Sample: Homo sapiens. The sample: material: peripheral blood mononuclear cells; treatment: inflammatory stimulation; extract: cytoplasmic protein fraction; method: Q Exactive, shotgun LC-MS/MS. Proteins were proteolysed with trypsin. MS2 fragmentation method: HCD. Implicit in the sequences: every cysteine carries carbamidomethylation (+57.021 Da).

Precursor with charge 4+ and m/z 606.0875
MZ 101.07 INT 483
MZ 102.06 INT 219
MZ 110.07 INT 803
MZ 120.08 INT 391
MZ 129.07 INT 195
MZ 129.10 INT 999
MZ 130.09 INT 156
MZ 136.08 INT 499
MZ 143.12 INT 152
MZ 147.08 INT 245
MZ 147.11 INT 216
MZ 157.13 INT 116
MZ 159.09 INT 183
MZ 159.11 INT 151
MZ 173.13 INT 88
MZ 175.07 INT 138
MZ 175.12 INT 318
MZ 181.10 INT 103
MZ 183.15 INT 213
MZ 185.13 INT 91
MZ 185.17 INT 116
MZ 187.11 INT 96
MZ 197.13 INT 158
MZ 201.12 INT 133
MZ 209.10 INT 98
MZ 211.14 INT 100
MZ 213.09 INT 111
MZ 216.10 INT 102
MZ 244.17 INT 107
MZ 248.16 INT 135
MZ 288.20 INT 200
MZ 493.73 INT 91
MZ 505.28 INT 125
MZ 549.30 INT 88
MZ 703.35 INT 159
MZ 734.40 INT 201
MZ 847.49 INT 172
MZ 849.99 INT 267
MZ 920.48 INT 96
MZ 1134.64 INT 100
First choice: SSQLVAHPPGTVITSVIKTQETK
Estimated probability: 90%
Mods: none
Chemical formula: C106H181N29O35
Monoisotopic mass: 2420.3275 Da
Intensity explained: 49%
Bonds covered: 7 of 22
Protein's organism: Homo sapiens
Order taken from the database: Q3-H7, P8-I13, T14-V16, K18-E21
Labelled peaks:
MZ 101.07 INT 483 "immonium Q"
MZ 102.06 INT 219 "immonium E"
MZ 110.07 INT 803 "immonium H"
MZ 120.08 INT 391 "unknown"
MZ 129.07 INT 195 "unknown"
MZ 129.10 INT 999 "y1-H2O"
MZ 130.09 INT 156 "y1-NH3"
MZ 136.08 INT 499 "unknown"
MZ 143.12 INT 152 "unknown"
MZ 147.08 INT 245 "a2"
MZ 147.11 INT 216 "y1"
MZ 157.13 INT 116 "unknown"
MZ 159.09 INT 183 "unknown"
MZ 159.11 INT 151 "unknown"
MZ 173.13 INT 88 "unknown"
MZ 175.07 INT 138 "b2"
MZ 175.12 INT 318 "unknown"
MZ 181.10 INT 103 "unknown"
MZ 183.15 INT 213 "unknown"
MZ 185.13 INT 91 "unknown"
MZ 185.17 INT 116 "unknown"
MZ 187.11 INT 96 "unknown"
MZ 197.13 INT 158 "unknown"
MZ 201.12 INT 133 "unknown"
MZ 209.10 INT 98 "unknown"
MZ 211.14 INT 100 "unknown"
MZ 213.09 INT 111 "unknown"
MZ 216.10 INT 102 "unknown"
MZ 244.17 INT 107 "unknown"
MZ 248.16 INT 135 "y2"
MZ 288.20 INT 200 "unknown"
MZ 493.73 INT 91 "unknown"
MZ 505.28 INT 125 "unknown"
MZ 549.30 INT 88 "unknown"
MZ 703.35 INT 159 "unknown"
MZ 734.40 INT 201 "y6"
MZ 847.49 INT 172 "y7"
MZ 849.99 INT 267 "y16^2+"
MZ 920.48 INT 96 "unknown"
MZ 1134.64 INT 100 "y10"